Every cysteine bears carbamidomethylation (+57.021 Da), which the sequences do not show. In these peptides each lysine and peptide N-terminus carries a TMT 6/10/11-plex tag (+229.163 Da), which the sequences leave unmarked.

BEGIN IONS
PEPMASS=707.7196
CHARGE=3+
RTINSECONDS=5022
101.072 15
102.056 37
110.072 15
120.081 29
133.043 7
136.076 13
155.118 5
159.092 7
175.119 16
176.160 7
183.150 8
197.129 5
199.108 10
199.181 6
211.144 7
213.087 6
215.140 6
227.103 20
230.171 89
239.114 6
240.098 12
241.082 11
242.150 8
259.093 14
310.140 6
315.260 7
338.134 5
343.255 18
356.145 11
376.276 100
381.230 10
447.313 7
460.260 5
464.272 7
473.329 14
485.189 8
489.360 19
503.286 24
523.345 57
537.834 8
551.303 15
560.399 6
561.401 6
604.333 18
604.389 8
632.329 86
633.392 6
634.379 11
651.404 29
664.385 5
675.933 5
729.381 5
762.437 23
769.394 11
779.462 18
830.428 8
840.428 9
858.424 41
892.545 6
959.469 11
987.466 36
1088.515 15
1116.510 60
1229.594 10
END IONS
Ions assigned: {"376.276": "y1", "230.171": "intact tag", "632.329": "b3", "1116.510": "b7", "523.345": "y2", "858.424": "b5", "102.056": "imm. E", "987.466": "b6", "120.081": "imm. F", "651.404": "y3", "503.286": "b2", "762.437": "y4-NH3", "227.103": "EP internal", "779.462": "y4", "604.333": "a3", "343.255": "b1", "101.072": "imm. Q", "1088.515": "a7", "259.093": "EE internal", "634.379": "y3-NH3", "356.145": "EPE internal", "959.469": "a6", "241.082": "EE-H2O internal", "199.108": "EP-CO internal", "1229.594": "b8", "830.428": "a5", "485.189": "EPEE internal", "242.150": "LQ internal", "315.260": "a1", "133.043": "imm. C(cam)", "633.392": "y3-H2O", "892.545": "y5", "729.381": "b4", "338.134": "EPE-H2O internal"}
Proposed sequence: LCEPEEELLQQFK (very strong, 99%)
Mods: only the fixed ones
Elemental formula: C89[13C]8H155N19[15N]2O29S
Precursor error: +6.6 ppm
Matched intensity: 77%
Bond coverage: 12 of 12
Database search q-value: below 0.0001
Observed mass: 2120.137 Da
Residues whose order the peaks leave open: none

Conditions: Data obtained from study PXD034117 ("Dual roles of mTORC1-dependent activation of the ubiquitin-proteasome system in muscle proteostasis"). Sample source (organism): Mus musculus. Conditions of this sample: material: skeletal muscle. Proteins were digested with trypsin. Measurements were performed with Q Exactive HF as the instrument.